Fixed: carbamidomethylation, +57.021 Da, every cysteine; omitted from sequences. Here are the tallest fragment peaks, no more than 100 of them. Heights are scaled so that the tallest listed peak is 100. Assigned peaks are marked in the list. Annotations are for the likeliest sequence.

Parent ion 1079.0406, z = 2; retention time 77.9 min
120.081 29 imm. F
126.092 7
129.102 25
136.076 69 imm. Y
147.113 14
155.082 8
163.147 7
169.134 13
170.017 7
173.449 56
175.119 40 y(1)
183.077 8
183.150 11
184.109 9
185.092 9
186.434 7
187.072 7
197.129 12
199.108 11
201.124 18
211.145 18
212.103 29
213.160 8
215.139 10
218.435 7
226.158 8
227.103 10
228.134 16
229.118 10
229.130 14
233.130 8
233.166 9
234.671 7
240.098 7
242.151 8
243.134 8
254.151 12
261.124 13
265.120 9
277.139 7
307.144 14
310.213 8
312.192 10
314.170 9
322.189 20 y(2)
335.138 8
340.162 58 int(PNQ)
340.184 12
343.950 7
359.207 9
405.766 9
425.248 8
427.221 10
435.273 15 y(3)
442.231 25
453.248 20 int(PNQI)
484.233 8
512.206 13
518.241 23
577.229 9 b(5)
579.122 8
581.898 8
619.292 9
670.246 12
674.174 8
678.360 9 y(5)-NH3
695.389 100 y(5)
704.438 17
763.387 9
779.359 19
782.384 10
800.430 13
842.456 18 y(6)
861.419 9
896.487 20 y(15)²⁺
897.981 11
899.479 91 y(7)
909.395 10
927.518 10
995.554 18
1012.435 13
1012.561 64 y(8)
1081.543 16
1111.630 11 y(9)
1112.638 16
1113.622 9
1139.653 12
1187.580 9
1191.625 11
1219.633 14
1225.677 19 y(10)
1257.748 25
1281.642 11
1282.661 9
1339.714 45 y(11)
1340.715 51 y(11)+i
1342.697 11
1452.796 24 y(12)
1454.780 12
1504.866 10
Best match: SDYPNQINNVIGFPYIFR, probability 0.90 or SDYPNQINNVLGFPYIFR, probability 0.10
Modifications: none; Monoisotopic mass: 2156.0691 Da; Precursor error: -1.1 ppm; Cleavages seen: 13 of 17; Observed mass: 2156.067 Da; Order not fixed by the main ion series: S1-Y3, P4-N5, P14-Y15

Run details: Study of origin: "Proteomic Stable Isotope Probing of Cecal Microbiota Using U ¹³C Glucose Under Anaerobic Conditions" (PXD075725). Experimental condition: organism: mouse cecal microbiota; treatment: 100% U-13C glucose labelling; medium: deoxygenated M9 medium with 0.3 g/L sodium thioglycolate; setting: anaerobic incubation. The digesting enzyme was trypsin. The measurements used Orbitrap Fusion Lumos as the mass spectrometer and HCD for fragmentation.